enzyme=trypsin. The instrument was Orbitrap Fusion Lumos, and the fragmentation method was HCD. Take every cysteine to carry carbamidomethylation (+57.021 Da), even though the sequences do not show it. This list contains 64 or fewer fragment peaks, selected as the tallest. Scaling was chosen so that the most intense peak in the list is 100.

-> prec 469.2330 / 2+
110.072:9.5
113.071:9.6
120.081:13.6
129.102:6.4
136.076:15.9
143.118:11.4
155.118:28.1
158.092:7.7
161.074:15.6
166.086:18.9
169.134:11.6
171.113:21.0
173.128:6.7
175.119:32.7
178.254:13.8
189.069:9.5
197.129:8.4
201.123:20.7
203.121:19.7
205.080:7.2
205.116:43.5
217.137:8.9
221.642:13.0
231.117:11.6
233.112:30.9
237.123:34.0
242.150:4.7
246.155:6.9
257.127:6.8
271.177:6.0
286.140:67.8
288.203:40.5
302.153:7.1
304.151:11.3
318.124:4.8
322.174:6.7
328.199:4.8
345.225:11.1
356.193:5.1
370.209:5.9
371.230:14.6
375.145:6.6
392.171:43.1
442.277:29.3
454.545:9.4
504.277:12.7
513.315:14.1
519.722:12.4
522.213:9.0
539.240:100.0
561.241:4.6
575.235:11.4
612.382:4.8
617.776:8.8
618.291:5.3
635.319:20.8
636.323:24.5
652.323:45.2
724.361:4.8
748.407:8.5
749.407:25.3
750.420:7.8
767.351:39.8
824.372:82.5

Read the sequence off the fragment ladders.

A neutral mass of 936.451 Da follows from the precursor at m/z 469.2330 with charge 2+.

Reading the y ions from the C-terminus, with water plus a proton (19.018) as the start:
y1 175.119: +156.101 = R
y3 392.171: +217.052 = possibly C(+57.02) + G
y4 539.240: +147.069 = F
y5 652.323: +113.083 = L/I
y6 767.351: +115.028 = D
y7 824.372: +57.021 = G
Last y ion to MH+: 113.09 = L/I

The b ladder begins at 1.007 (a proton) and is read from the N-terminus:
b2 171.113: +170.106 = possibly A + V, or G + L/I
b3 286.140: +115.027 = D

Combined: LGDLF[gap 217.052]R. These steps give only the mass of each gap. Read L as L or I.

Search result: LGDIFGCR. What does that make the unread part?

The gap of 217.052 is GC(cam), calculated 217.052.
The peptide's calculated mass is 936.449 Da.

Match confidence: almost certain, 99%
Labelled peaks: 120.081 F immonium; 143.118 a2; 158.092 y1-NH3; 171.113 b2; 175.119 y1; 286.140 b3; 318.124 y2-NH3; 375.145 y3-NH3; 392.171 y3; 522.213 y4-NH3; 539.240 y4; 652.323 y5; 767.351 y6; 824.372 y7